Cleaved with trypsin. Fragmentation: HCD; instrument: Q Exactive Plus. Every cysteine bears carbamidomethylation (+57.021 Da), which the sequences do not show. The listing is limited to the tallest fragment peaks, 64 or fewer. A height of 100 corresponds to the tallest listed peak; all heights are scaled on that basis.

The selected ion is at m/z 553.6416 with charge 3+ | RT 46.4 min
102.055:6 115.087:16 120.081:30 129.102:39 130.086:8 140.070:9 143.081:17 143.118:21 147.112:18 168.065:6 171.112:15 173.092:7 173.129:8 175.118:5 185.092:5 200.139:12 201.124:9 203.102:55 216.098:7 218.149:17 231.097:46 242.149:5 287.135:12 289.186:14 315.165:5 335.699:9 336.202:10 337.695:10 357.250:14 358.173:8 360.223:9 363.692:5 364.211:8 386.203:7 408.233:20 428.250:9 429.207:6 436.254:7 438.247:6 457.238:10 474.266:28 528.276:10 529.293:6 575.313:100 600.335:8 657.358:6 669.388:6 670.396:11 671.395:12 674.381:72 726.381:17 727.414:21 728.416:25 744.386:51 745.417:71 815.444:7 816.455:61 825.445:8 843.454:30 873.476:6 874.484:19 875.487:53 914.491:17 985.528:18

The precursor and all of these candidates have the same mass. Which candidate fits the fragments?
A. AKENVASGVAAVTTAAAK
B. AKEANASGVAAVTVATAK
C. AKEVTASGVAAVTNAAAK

C

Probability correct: 99%
Fragment annotation: 102.06 = imm. E | 115.09 = internal AA-CO | 129.10 = y1-H2O | 130.09 = y1-NH3 | 143.08 = internal AA | 143.12 = internal VA-CO | 147.11 = y1 | 171.11 = internal VA | 173.09 = internal TA | 200.14 = b2 | 201.12 = y2-NH3 | 216.10 = internal TN | 218.15 = y2 | 242.15 = internal VAA | 287.14 = internal TNA | 289.19 = y3 | 315.17 = internal VTN | 337.70 = y7++ | 358.17 = internal TNAA | 360.22 = y4 | 363.69 = b8-H2O++ | 364.21 = y8-H2O++ | 386.20 = internal AVTN | 428.25 = b4 | 457.24 = y5-NH3 | 474.27 = y5 | 529.29 = b5 | 575.31 = y6 | 600.34 = b6 | 657.36 = y7-NH3 | 674.38 = y7 | 726.38 = b8-H2O | 727.41 = y8-H2O | 744.39 = b8 | 745.42 = y8 | 816.46 = y9 | 825.45 = b9-H2O | 843.45 = b9 | 914.49 = b10 | 985.53 = b11